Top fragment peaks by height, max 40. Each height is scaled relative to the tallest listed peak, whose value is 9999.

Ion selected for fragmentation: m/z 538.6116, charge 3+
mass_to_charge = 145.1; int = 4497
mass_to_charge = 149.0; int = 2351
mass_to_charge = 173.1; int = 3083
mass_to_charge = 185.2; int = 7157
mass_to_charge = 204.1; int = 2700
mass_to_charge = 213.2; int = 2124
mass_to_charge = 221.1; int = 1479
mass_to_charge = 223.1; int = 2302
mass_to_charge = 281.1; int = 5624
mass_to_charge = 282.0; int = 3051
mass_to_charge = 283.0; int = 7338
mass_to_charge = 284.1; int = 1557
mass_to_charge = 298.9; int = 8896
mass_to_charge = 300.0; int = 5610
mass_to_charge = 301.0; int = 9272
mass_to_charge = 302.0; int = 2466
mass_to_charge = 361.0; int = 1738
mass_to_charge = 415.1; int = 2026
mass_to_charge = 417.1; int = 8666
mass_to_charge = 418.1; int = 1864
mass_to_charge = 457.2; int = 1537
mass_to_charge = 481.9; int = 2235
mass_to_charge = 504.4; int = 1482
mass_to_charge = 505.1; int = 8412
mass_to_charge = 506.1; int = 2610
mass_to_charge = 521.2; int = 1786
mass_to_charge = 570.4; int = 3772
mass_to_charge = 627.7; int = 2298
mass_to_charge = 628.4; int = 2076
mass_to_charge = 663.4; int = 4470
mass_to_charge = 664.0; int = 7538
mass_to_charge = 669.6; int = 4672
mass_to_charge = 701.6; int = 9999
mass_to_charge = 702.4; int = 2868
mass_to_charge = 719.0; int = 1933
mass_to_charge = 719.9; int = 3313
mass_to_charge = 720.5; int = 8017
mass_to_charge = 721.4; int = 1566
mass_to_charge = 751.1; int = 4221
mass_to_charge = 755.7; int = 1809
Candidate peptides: {"LVDM(ox)ILNHEITDGK": "good"}
Modified residues: oxidation on M4; Chemical formula: C69H116N18O24S; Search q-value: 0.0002; Protein's organism: Ruminiclostridium cellulolyticum; Observed mass: 1612.813 Da; Stretches of unproven order: D3-M4, I5-D12, G13-K14
Peak identities: [(185.2, "a2"), (204.1, "y2"), (213.2, "b2"), (457.2, "y8²⁺ or b4-H2O"), (570.4, "y10²⁺"), (701.6, "y12²⁺ or b6"), (751.1, "y13²⁺")]

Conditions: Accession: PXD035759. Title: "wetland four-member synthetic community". Recorded for this sample: organism: Ruminiclostridium cellulolyticum + Desulfovibrio vulgaris + Methanospirillum hungatei + Methanosaeta concilii; strain: H10 + Hildenborough + JF-1 + GP6; material: cells (quad-culture cell pellet); medium: modified VM medium with 10 g/L cellulose. Digestion: trypsin. Acquired on LTQ Orbitrap Elite with HCD. Expect fragment mass errors of up to 0.5 m/z.